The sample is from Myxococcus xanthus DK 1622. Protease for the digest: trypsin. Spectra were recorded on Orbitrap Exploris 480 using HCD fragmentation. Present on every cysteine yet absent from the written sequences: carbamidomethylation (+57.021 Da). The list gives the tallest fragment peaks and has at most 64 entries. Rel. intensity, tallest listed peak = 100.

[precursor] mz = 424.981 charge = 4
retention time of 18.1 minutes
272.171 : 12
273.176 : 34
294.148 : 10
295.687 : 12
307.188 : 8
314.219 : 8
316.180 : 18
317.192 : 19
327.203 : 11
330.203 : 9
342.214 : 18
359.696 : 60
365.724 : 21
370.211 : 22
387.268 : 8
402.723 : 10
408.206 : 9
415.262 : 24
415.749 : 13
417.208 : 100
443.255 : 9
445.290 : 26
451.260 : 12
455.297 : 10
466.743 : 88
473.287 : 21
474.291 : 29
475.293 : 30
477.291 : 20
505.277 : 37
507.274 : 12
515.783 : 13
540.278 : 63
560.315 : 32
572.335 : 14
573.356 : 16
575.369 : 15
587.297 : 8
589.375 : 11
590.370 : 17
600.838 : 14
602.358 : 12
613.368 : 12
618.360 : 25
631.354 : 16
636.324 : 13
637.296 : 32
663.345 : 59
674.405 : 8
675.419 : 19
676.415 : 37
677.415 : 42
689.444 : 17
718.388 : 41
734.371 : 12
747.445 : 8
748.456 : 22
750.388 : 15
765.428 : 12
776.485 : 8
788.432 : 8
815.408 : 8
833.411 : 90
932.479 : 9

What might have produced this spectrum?
1. YKGGVLFVDSADKAAR	99%

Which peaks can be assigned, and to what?
316.18 -> y6^2; 317.19 -> y3; 327.20 -> int. GGVL; 342.21 -> int. KGGV; 359.70 -> y7^2; 408.21 -> y8-18^2; 417.21 -> y8^2; 445.29 -> y4; 466.74 -> y9^2; 505.28 -> b5; 540.28 -> y10^2; 560.32 -> y5; 590.37 -> a6; 618.36 -> b6; 631.35 -> y6; 718.39 -> y7; 765.43 -> b7; 815.41 -> y8-18; 833.41 -> y8; 932.48 -> y9

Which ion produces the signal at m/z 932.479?
The signal at m/z 932.479 corresponds to y9, namely the last 9 residues (VDSADKAAR), charge 1+.

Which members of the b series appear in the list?
b5, b6 and b7.